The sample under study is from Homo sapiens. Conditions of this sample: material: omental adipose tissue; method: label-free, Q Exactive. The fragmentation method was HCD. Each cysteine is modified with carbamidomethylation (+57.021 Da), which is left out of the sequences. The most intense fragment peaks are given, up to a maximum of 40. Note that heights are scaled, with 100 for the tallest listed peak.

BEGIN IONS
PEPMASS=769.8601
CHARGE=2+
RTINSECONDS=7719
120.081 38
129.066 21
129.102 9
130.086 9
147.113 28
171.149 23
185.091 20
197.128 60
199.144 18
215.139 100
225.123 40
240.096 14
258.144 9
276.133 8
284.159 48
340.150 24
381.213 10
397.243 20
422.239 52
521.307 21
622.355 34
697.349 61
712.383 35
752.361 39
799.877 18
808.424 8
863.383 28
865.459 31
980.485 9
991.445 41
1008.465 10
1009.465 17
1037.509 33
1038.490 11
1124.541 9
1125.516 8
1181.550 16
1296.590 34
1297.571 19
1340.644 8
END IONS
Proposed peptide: EIDGSGN[Deamidated]GWTVFQK
How sure: 99%
Mods: deamidation on N7
Formula: C68H99N17O24
Explained intensity: 49%
Taxon: Homo sapiens
Observed mass: 1537.706 Da
Residues the ladder does not order: E1-I2, F12-Q13
Interpreted peaks: 147.11 -> y1; 422.24 -> y3; 521.31 -> y4; 622.36 -> y5; 808.42 -> y6; 865.46 -> y7; 980.49 -> y8; 1037.51 -> y9; 1124.54 -> y10; 1181.55 -> y11; 1296.59 -> y12; 129.10 -> y1-H2O; 130.09 -> y1-NH3; 258.14 -> y2-NH3; 225.12 -> b2-H2O; 340.15 -> b3-H2O; 215.14 -> a2; 276.13 -> FQ internal; 120.08 -> imm(F)